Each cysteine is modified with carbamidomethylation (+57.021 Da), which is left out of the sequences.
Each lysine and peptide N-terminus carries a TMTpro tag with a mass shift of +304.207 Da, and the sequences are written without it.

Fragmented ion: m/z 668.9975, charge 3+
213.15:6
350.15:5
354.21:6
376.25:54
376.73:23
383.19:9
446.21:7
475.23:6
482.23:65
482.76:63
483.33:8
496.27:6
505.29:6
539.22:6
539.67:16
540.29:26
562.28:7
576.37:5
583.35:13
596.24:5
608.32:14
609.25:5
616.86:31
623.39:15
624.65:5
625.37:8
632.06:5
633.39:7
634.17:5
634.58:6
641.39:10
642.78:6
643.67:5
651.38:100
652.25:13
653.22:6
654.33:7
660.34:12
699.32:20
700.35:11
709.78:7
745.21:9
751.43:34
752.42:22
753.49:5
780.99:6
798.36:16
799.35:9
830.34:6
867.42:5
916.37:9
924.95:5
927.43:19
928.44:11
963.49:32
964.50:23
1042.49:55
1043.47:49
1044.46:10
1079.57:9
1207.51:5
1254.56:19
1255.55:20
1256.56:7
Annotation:
| m/z | ion |
|---|---|
| 376.25 | b1 or y7^2+ |
| 383.19 | y3 |
| 482.23 | y9^2+ |
| 496.27 | y4 |
| 539.22 | b2 |
| 539.67 | y10^2+ |
| 583.35 | y5 |
| 654.33 | y6 |
| 699.32 | b3 |
| 700.35 | b3 M+1 |
| 751.43 | y7 |
| 798.36 | b4 |
| 799.35 | b4 M+1 |
| 916.37 | b14^2+ |
| 927.43 | b5 |
| 928.44 | b5 M+1 |
| 963.49 | y9 |
| 964.50 | y9 M+1 |
| 1042.49 | b6 |
| 1207.51 | y11 |
| 1254.56 | b8 |
Peptide matches: {"AYCVEDPDPASLAHR": "99%"}
Formula: C80[13C]7H134N22[15N]2O28S
Calculated monoisotopic mass: 2003.9696 Da
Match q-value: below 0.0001
Protein: Putative regulatory protein (KY5_2220c, A0A291Q6R3)
Observed mass: 2003.971 Da

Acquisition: The analysed material came from Streptomyces formicae. Conditions of this sample: material: whole-cell biomass; medium: SFM agar; time: 5 days growth. The proteins underwent trypsin digestion. Spectra from Orbitrap Eclipse, fragmentation method CID. Fragment masses are of low resolution, good to about 0.5 m/z.